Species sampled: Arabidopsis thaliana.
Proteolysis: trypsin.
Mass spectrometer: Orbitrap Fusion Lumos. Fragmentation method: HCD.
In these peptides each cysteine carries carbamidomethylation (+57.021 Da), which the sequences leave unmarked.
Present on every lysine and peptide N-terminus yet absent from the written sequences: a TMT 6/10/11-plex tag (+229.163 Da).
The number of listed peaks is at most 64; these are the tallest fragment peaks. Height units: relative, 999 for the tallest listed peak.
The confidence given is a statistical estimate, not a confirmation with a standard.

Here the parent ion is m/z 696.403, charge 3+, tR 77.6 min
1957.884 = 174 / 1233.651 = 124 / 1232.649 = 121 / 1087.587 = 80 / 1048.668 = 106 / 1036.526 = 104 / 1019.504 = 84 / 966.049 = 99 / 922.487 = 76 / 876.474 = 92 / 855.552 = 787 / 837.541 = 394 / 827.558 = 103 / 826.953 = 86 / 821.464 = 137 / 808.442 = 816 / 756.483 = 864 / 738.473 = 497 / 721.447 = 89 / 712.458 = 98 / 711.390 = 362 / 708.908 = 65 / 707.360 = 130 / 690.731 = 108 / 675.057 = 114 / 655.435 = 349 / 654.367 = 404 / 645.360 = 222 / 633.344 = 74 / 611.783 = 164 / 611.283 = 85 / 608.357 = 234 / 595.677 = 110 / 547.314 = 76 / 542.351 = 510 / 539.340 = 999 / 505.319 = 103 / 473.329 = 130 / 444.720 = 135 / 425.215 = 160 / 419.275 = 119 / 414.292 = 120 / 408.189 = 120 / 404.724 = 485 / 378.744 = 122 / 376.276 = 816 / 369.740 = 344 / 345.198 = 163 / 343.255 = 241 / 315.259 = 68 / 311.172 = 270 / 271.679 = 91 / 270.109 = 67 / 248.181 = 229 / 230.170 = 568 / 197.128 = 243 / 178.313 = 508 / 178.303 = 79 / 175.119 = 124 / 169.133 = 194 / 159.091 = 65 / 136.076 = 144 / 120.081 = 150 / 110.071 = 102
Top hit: LAQITVPVNNPGN(+0.98)YK
Reliability: 99%
Could also be: none found
Mods: deamidation on N13 | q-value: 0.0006 | Precursor neutral mass: 2086.187 Da
Fragment matches:
ion	m/z
immonium Y	136.076
int(VP-CO)	169.133
int(VP)	197.128
intact tag	230.170
int(PGN(+0.98))	270.109
int(PVN)	311.172
a1+	315.259
b1+	343.255
y1+	376.276
y5++	404.724
b2+	414.292
int(PVNN)	425.215
y2+	539.340
b3+	542.351
y3+	654.367
b4+	655.435
parent-NH3+++	690.731
y4+	711.390
b5-H2O+	738.473
b5+	756.483
y5+	808.442
a6+	827.558
b6-H2O+	837.541
b6+	855.552
y6+	922.487
y7-NH3+	1019.504
y7+	1036.526
y9+	1232.649
y9+ M+1	1233.651